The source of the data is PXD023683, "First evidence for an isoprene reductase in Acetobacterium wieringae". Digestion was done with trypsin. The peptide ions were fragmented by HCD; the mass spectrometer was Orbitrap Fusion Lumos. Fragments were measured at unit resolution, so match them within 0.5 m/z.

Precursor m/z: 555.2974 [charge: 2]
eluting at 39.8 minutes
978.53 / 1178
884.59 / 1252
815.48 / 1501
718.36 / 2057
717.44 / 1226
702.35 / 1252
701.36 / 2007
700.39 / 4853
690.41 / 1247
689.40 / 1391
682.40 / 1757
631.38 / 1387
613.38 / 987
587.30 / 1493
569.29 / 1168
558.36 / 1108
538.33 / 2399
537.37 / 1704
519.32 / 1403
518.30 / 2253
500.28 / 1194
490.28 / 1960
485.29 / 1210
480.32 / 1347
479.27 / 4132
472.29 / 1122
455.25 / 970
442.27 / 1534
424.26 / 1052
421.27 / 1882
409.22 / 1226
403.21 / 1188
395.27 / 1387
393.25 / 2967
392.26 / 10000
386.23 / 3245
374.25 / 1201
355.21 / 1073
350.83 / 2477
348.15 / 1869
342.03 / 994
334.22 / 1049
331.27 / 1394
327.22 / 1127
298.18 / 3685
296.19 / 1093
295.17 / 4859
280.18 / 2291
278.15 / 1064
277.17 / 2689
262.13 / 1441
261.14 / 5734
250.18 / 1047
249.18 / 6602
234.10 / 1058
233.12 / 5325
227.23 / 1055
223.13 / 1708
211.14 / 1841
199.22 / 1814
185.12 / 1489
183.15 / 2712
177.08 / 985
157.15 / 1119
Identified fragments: [(295.17, "y2+"), (392.26, "y3+"), (479.27, "y4+"), (689.40, "y6+"), (277.17, "b2+"), (334.22, "b3+"), (421.27, "b4+"), (518.30, "b5+"), (631.38, "b6+"), (718.36, "b7+"), (815.48, "b8+"), (978.53, "b9+"), (374.25, "y3-H2O+"), (403.21, "b4-H2O+"), (500.28, "b5-H2O+"), (613.38, "b6-H2O+"), (700.39, "b7-H2O+"), (249.18, "a2+"), (480.32, "y4+ isotope"), (701.36, "b7-H2O+ isotope")]
Likeliest peptide: LYGSPISPYI
Confidence: very strong
Could also be: none
Chemical formula: C54H80N10O15; Theoretical neutral mass: 1108.5805 Da; Precursor mass error: -0.2 ppm; Cleavages seen: 8 of 9; Precursor neutral mass: 1108.580 Da; Stretches of unproven order: L1-Y2